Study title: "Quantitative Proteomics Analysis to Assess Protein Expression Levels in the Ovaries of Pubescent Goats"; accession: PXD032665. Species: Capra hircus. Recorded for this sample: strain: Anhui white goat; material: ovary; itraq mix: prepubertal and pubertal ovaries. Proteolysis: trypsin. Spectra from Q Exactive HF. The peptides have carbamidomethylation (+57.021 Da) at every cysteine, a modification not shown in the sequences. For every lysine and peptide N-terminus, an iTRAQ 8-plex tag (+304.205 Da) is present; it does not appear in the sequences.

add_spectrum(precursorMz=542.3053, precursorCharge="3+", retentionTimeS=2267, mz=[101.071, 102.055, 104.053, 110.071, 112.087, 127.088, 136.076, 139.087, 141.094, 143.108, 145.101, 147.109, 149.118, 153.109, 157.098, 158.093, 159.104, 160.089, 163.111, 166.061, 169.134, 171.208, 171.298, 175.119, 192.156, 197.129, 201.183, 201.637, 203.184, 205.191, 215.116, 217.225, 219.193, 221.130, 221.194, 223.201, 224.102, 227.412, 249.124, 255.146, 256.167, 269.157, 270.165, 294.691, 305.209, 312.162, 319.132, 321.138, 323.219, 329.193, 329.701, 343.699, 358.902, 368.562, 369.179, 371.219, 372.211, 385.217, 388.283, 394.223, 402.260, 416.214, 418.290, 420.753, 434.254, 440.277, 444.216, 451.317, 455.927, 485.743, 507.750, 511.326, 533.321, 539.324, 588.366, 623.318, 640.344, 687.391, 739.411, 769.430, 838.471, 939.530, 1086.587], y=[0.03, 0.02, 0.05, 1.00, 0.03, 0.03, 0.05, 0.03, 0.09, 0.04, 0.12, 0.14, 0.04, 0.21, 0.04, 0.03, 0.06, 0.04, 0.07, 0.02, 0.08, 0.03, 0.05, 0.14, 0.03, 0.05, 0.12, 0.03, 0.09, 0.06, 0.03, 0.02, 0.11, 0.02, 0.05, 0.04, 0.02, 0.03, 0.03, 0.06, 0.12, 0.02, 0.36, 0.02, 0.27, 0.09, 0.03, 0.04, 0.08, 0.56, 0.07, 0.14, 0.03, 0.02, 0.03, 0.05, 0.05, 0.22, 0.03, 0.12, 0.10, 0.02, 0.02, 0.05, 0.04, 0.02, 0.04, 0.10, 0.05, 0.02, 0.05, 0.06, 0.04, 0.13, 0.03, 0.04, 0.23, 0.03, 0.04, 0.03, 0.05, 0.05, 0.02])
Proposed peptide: PHFTVVPVDGPR
Conf.: 0.99
Alternative assignments: none
Modified residues: only the fixed ones; Monoisotopic mass: 1623.9040 Da; Share of listed intensity explained: 59%; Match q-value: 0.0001; Order not shown by the fragments: P7-V8, G10-P11
Marked peaks: 110.071 imm H, 112.087 imm R-NH3, 158.093 y1-NH3, 169.134 internal VP-CO, 175.119 y1, 197.129 internal VP, 221.130 internal FT-CO, 249.124 internal FT, 255.146 y2-NH3, 270.165 b2++, 305.209 whole tag, 312.162 y3-NH3, 329.193 y3, 343.699 b3++, 369.179 internal PVDG, 385.217 b4-H2O++, 394.223 b4++, 402.260 b1, 444.216 y4, 511.326 a2, 539.324 b2, 623.318 y6-NH3, 640.344 y6, 739.411 y7, 769.430 b4-H2O, 838.471 y8, 939.530 y9, 1086.587 y10